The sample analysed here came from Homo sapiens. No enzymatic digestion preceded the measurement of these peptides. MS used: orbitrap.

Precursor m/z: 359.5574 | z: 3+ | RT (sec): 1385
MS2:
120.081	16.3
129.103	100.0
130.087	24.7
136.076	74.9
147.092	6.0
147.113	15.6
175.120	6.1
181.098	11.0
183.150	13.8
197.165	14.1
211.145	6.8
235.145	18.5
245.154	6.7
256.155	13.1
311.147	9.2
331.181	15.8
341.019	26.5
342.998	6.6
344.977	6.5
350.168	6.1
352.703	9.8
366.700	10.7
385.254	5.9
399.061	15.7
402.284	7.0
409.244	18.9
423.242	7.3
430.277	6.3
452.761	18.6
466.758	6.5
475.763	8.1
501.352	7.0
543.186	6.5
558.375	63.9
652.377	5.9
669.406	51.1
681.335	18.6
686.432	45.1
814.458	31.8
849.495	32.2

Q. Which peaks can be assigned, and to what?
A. 129.103 (y1-H2O+) | 130.087 (y1-NH3+) | 136.076 (imm(Y)) | 147.113 (y1+) | 211.145 (b2-NH3+) | 385.254 (y3-NH3+) | 402.284 (y3+) | 501.352 (y4+) | 558.375 (y5+) | 669.406 (y6-NH3+) | 686.432 (y6+) | 814.458 (b7-NH3+) | 849.495 (y7+)

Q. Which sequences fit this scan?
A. KVYQGVRVK - 99%

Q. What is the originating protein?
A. POU class 2 homeobox associating factor 3 (POU2AF3, A8K830), residues 6 to 14.

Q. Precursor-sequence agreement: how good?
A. Taking 359.5573 as the calculated m/z, the error equals +0.1 ppm.